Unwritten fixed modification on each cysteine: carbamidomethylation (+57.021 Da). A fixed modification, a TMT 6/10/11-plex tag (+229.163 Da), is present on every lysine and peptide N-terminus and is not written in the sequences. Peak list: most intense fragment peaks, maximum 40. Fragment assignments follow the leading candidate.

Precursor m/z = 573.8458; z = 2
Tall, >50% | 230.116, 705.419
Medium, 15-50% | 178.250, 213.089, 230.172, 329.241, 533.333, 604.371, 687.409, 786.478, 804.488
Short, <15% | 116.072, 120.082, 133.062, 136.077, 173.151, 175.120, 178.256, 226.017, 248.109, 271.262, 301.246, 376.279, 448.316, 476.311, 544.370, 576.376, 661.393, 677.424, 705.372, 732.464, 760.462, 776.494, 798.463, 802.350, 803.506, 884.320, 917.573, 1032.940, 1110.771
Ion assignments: 133.062 y1 +N, 230.116 y2 +P, 329.241 b1 +V, 476.311 b2 +F, 533.333 b3 +G, 604.371 b4 +A, 705.419 b5 +T, 804.488 b6 +V, 917.573 b7 +I, 213.089 y2-NH3, 687.409 b5-H2O, 786.478 b6-H2O, 301.246 a1, 448.316 a2, 576.376 a4, 677.424 a5, 776.494 a6, 120.082 immonium F, 230.172 whole tag
Proposed peptides:
#1 VFGATVIPN, 99%
Modified residues: only the fixed ones
Chemical formula: C51[13C]4H88N11[15N]O14
Calculated monoisotopic mass: 1145.6647 Da
Error: +10.7 ppm
Cleavages seen: 8 of 8
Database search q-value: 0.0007
Protein: DNA-directed RNA polymerase subunit beta (rpoB, B8G1V8)
Protein's organism: Desulfitobacterium hafniense
Observed mass: 1145.677 Da
Termini: one end was not made by the enzyme
Order not shown by the fragments: none

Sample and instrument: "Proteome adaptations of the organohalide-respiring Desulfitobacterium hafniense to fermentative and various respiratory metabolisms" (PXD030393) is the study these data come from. The sample was sourced from Desulfitobacterium hafniense DCB-2. Sample details: strain: DCB-2; material: cells; extract: OFF-Gel peptide fraction; fraction: 06. Proteolysis was carried out with trypsin. The spectra come from Orbitrap Fusion Lumos, and fragmentation was by HCD.